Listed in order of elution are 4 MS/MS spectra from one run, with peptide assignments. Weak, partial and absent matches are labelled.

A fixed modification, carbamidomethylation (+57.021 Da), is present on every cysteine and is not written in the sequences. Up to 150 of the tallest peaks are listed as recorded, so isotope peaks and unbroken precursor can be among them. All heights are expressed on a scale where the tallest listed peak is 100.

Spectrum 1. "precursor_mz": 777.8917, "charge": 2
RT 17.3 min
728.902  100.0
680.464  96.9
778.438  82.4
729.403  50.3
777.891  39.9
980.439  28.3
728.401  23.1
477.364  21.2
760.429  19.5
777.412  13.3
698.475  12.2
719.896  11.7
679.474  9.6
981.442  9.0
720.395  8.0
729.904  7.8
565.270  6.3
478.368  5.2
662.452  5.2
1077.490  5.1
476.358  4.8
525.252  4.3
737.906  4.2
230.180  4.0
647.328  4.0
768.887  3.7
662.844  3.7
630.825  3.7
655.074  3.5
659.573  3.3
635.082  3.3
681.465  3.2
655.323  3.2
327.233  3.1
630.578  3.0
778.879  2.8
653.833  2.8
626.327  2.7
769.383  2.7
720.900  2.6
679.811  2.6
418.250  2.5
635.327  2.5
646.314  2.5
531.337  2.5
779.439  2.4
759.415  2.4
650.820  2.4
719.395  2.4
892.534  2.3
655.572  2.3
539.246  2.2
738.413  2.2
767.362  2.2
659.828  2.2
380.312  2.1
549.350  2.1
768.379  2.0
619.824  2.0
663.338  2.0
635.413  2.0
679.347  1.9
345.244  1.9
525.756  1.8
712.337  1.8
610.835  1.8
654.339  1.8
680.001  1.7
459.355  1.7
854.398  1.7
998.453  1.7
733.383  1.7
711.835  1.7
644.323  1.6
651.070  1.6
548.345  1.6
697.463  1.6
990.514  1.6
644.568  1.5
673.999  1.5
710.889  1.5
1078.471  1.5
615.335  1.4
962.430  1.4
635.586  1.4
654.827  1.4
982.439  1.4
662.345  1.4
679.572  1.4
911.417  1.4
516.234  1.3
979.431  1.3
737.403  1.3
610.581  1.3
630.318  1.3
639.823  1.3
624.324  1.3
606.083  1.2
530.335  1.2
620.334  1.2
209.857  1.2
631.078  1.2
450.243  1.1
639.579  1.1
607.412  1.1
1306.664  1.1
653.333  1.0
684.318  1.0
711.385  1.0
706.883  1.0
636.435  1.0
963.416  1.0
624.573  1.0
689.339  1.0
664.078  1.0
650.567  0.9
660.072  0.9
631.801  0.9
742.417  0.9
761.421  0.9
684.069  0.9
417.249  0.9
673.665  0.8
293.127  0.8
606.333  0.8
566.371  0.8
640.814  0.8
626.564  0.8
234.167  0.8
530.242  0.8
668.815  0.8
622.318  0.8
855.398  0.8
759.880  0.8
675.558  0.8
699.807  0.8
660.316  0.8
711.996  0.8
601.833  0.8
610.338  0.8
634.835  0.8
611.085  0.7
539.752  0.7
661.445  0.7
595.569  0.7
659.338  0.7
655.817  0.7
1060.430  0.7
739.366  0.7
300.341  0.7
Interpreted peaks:
precursor-H3PO4++ 728.902
precursor-H3PO4++ iso1 729.403
precursor++ 777.891
b10-H3PO4 980.439
y4 477.364
b10-H3PO4 iso1 981.442
precursor-H3PO4++ iso2 729.904
b5 565.270
y4 iso1 478.368
b11-H3PO4 1077.490
precursor-H2O++ 768.887
int(PPK(+4)) 327.233
b13-H3PO4++ 653.833
precursor-H2O++ iso1 769.383
y9-H3PO4 892.534
b11-H3PO4++ 539.246
b7 767.362
y3 380.312
b13-H3PO4++ iso1 654.339
y4-H2O 459.355
b8 854.398
y9 990.514
b10-H3PO4 iso2 982.439
b9 911.417
b4 450.243
b13-H3PO4 1306.664
b2 234.167
b8 iso1 855.398
b11-H3PO4++ iso1 539.752
a7 739.366
Proposed sequence: R(+6)ASEDTTSGS(ph)PPK(+4)K(+4), 99%
Precursor mass error: +3.5 ppm
Explained intensity: 40%
Bonds covered: 8 of 13
Protein: Apoptosis inhibitor 5 (API5, Q9BZZ5)

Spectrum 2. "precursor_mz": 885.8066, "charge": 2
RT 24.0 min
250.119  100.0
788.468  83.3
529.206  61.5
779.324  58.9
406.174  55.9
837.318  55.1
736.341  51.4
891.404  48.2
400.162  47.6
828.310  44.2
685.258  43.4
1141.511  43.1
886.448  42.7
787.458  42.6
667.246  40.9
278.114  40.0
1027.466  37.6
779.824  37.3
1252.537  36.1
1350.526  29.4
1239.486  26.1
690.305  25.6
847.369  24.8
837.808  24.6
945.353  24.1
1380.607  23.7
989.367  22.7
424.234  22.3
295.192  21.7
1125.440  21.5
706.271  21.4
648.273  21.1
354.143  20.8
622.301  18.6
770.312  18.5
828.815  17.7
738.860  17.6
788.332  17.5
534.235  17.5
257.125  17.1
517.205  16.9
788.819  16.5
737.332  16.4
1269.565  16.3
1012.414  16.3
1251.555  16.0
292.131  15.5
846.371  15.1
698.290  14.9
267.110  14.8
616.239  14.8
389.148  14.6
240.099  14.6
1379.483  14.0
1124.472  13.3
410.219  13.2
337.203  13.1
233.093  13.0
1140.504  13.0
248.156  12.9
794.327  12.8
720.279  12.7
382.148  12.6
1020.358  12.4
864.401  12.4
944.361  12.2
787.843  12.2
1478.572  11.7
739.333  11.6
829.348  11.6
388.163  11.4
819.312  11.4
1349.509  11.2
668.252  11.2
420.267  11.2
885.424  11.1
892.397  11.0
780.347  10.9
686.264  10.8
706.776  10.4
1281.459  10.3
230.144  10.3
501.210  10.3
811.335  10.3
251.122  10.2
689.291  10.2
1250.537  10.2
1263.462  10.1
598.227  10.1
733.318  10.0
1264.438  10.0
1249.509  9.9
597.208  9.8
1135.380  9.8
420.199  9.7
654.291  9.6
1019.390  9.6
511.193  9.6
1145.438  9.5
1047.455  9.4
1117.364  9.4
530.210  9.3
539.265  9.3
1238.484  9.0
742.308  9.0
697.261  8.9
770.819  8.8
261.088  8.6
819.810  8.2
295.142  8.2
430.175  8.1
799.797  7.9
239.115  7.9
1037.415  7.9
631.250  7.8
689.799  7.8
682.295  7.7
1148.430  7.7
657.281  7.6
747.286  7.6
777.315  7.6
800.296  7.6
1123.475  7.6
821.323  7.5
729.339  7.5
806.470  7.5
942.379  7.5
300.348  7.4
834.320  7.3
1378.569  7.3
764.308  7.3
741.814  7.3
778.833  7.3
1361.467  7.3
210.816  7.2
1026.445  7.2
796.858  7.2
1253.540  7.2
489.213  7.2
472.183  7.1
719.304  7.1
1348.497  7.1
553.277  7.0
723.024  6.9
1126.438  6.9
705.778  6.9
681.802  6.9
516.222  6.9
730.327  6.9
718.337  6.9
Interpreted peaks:
y6 788.332
y10 1361.467
Proposed sequence: LS(ph)ET(ph)MCTSCMCVK(+4), 20% or LS(ph)ETMCT(ph)SCMCVK(+4), 10% or LSET(ph)MCT(ph)SCMCVK(+4), 5% or something else, 65%

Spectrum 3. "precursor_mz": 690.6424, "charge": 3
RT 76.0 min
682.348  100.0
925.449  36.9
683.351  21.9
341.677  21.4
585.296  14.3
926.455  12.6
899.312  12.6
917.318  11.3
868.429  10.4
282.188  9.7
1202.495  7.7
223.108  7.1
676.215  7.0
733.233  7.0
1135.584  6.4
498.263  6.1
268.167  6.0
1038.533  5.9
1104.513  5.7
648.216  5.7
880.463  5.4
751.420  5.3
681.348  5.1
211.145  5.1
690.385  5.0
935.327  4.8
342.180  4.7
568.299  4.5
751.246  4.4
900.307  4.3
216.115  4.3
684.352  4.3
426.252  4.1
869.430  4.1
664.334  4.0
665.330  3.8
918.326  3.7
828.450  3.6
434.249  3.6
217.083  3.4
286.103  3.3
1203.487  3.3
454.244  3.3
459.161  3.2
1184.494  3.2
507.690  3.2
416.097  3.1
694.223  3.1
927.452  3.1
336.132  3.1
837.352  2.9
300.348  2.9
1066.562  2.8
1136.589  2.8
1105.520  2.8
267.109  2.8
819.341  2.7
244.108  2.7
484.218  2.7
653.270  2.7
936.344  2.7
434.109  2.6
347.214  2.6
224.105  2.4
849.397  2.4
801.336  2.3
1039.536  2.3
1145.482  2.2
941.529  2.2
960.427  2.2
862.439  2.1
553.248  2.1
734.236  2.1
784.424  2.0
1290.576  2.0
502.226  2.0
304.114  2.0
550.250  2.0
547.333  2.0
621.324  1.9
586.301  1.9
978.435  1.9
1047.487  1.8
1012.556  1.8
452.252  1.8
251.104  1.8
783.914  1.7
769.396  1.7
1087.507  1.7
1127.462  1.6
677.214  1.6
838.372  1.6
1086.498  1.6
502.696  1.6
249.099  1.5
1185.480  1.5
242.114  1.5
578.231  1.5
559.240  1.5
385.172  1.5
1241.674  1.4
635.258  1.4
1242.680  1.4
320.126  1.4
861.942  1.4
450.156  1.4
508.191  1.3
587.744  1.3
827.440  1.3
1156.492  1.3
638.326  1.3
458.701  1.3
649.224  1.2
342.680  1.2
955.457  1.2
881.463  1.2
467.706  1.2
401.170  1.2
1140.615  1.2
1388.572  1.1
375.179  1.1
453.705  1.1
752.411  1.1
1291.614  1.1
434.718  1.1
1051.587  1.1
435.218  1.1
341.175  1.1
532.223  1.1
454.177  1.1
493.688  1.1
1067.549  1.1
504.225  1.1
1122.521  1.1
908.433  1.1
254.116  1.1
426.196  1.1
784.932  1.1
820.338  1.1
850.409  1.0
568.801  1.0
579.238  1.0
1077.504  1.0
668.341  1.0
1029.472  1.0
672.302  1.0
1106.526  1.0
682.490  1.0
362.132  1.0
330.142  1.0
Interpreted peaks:
y6 682.348
y8 925.449
y6 iso1 683.351
y6++ 341.677
y5 585.296
y8 iso1 926.455
b8-H2O 917.318
y7 868.429
y2 282.188
b11 1202.495
b5-H2O 676.215
b6-H2O 733.233
y10 1135.584
y4 498.263
int(PLG) 268.167
y9 1038.533
b11-H3PO4 1104.513
int(PL) 211.145
b8 935.327
y6++ iso1 342.180
y10++ 568.299
b6 751.246
int(GW-CO) 216.115
y6 iso2 684.352
y7 iso1 869.430
y6-H2O 664.334
b8-H2O iso1 918.326
int(SE) 217.083
int(SSE-H2O) 286.103
int(PLGW) 454.244
b8-H2O++ 459.161
b9-H2O++ 507.690
b3-H2O 416.097
b5 694.223
y8 iso2 927.452
b3-H3PO4 336.132
b8-H3PO4 837.352
y10 iso1 1136.589
b11-H3PO4 iso1 1105.520
b2 267.109
int(GW) 244.108
b6-H3PO4 653.270
b3 434.109
int(GPS-H2O) 224.105
y9 iso1 1039.536
b6-H2O iso1 734.236
int(SSE) 304.114
y5 iso1 586.301
b10-H3PO4 1047.487
int(PSPLG) 452.252
b10-H2O 1127.462
b5-H2O iso1 677.214
b2-H2O 249.099
int(GPS) 242.114
b9-H2O++ iso1 508.191
y6++ iso2 342.680
b9-H3PO4++ 467.706
int(PSSE) 401.170
b12 1388.572
y7++ 434.718
y7++ iso1 435.218
y10++ iso1 568.801
b11-H3PO4 iso2 1106.526
Proposed sequence: EHS(ph)PYGPSPLGWPSSETR(+6), 99%
Precursor mass error: +3.2 ppm
Explained intensity: 69%
Bonds covered: 12 of 17
Protein: Melanoma inhibitory activity protein 2 (MIA2, Q96PC5)

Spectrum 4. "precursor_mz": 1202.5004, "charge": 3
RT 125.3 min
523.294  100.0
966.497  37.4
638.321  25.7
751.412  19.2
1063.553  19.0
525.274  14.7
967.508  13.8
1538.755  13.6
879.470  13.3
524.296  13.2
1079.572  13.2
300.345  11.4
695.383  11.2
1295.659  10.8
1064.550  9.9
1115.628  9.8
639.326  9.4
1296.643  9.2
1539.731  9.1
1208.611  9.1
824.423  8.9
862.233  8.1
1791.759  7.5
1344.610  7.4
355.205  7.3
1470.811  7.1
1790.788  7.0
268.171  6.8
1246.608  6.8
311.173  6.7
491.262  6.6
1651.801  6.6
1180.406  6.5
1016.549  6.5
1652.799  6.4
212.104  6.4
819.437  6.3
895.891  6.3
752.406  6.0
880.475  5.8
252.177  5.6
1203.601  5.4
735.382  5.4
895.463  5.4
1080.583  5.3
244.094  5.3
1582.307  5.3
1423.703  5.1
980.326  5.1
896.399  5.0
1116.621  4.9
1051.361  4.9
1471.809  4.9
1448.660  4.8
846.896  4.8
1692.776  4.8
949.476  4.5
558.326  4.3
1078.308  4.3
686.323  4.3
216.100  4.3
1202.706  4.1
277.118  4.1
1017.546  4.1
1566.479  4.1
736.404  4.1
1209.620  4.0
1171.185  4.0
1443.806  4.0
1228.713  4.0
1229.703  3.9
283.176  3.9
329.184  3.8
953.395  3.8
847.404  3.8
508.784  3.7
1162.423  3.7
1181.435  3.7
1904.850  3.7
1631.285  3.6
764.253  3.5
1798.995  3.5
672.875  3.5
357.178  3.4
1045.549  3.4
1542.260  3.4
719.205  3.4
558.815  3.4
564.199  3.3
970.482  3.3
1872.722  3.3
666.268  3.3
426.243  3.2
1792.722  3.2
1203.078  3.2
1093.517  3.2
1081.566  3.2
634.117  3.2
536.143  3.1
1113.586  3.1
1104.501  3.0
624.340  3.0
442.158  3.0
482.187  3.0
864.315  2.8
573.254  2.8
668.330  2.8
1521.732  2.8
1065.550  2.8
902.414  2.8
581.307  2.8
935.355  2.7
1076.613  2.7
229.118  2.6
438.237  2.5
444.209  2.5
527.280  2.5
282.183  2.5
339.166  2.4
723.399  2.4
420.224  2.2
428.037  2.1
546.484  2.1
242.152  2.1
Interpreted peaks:
y5 523.294
y9 966.497
y6 638.321
y7 751.412
y9 iso1 967.508
y14 1538.755
y8 879.470
y5 iso1 524.296
y10 1079.572
y12 1295.659
y6 iso1 639.326
y11 1208.611
b7 862.233
y3 355.205
y2 268.171
int(LSQ-H2O) 311.173
y15 1651.801
b11-H3PO4 1180.406
y15 iso1 1652.799
y8 iso1 880.475
y10 iso1 1080.583
int(DQ) 244.094
y13 1423.703
b9-H3PO4 980.326
b10-H3PO4 1051.361
y9-NH3 949.476
b9 1078.308
int(QS) 216.100
int(FE) 277.118
y11 iso1 1209.620
int(LSQ) 329.184
b7-H3PO4 764.253
int(LDQ) 357.178
y4 426.243
b5 634.117
b5-H3PO4 536.143
y14-NH3 1521.732
int(DL) 229.118
int(LDQS) 444.209
int(QL) 242.152
Proposed sequence: S(ph)PS(ph)SDLDTDAEGDDFELLDQSELSQLDPASSR(+6), 50% or S(ph)PSS(ph)DLDTDAEGDDFELLDQSELSQLDPASSR(+6), 40% or SPS(ph)S(ph)DLDTDAEGDDFELLDQSELSQLDPASSR(+6), 5%
Protein: Reticulophagy regulator 3 (RETREG3, Q86VR2)

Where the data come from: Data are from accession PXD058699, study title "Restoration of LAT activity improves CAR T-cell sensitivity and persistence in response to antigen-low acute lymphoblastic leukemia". Origin (species): Homo sapiens. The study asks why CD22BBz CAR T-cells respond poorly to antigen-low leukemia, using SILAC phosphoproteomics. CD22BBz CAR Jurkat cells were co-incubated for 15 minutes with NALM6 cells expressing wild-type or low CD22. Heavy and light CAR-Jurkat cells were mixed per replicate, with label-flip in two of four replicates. Sample details: strain: Jurkat (CD22BBz CAR clone) co-incubated with NALM6; material: cells; time: 15 min co-incubation; extract: phosphopeptides (TiO2 and Fe-NTA enrichment); fraction: high pH fraction 11. The peptides come from proteins digested with trypsin. Mass spectrometer: Q Exactive HF-X. Fragmentation method: HCD.